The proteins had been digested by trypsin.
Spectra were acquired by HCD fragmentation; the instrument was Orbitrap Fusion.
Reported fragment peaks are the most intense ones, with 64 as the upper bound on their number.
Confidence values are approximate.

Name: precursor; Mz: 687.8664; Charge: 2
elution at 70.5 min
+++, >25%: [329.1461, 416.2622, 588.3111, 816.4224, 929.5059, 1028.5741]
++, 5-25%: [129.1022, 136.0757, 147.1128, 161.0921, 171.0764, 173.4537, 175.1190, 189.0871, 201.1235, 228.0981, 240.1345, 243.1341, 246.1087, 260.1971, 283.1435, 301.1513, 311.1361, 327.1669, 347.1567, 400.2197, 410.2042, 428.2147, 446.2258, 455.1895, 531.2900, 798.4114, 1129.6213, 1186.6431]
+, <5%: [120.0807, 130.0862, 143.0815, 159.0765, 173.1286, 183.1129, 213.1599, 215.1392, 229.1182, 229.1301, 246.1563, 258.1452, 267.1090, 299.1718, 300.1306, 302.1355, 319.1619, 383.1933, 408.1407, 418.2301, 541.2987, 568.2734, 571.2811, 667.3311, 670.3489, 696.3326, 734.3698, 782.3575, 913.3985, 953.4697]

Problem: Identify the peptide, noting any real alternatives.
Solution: TSGTVLEVGDGIAR
Assignment confidence: almost certain, 99%
Runners-up: nothing close

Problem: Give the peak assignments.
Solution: 929.5059 y9; 416.2622 y4; 816.4224 y8; 588.3111 y6; 329.1461 b4-H2O; 1028.5741 y10; 228.0981 b3-H2O; 189.0871 b2; 240.1345 int(GTV-H2O); 175.1190 y1; 161.0921 a2; 428.2147 b5-H2O; 347.1567 b4; 1186.6431 y12; 246.1087 b3; 201.1235 int(TV); 798.4114 y8-H2O; 243.1341 int(LE); 171.0764 b2-H2O; 1129.6213 y11; 531.2900 y5; 446.2258 b5; 246.1563 y2; 173.1286 int(TV-CO); 159.0765 int(GT); 215.1392 int(LE-CO); 229.1301 y2-NH3; 319.1619 a4; 541.2987 b6-H2O; 229.1182 int(EV); 213.1599 int(VL); 571.2811 y6-NH3; 183.1129 int(TV-H2O); 418.2301 a5; 258.1452 int(GTV)
Apparently also in the isolation window: TSHEIQKVEVMDYEDLK, 3+, precursor 688.67. Ions: 147.1128 y1; 260.1971 y2; 455.1895 b4; 568.2734 b5; 667.3311 y5; 696.3326 b6; 782.3575 y6; 913.3985 y7